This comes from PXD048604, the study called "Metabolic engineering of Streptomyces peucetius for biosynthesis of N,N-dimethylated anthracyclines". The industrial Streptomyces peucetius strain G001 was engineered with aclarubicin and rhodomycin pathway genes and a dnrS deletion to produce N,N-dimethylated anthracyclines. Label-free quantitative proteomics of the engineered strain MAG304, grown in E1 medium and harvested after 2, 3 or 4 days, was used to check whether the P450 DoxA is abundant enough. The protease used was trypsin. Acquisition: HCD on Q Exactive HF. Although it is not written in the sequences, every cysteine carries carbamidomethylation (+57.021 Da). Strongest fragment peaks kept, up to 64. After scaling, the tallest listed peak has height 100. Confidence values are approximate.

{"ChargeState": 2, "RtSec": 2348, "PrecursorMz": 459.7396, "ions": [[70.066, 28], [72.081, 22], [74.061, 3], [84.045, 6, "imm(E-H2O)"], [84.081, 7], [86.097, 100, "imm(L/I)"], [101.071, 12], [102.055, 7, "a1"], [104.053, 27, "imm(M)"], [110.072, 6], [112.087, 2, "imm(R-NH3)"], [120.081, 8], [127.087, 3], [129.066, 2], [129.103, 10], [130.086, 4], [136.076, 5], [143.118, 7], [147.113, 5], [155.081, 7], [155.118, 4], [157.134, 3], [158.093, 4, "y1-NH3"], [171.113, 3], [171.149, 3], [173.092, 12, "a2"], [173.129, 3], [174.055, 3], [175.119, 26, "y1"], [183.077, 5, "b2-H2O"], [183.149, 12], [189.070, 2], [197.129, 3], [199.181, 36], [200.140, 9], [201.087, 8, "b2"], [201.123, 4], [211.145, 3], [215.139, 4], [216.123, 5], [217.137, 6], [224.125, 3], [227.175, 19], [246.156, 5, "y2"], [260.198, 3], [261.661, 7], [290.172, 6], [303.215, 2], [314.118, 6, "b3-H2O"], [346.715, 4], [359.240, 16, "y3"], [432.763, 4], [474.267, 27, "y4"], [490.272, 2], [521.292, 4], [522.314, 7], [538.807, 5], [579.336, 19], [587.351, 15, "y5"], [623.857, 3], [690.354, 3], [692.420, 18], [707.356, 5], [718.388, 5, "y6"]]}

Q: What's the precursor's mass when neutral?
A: By the relation M = (m/z − 1.00728) × 2, M is 917.465 Da.

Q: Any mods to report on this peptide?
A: Nope.

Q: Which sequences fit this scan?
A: EAMLDLAR, 0.99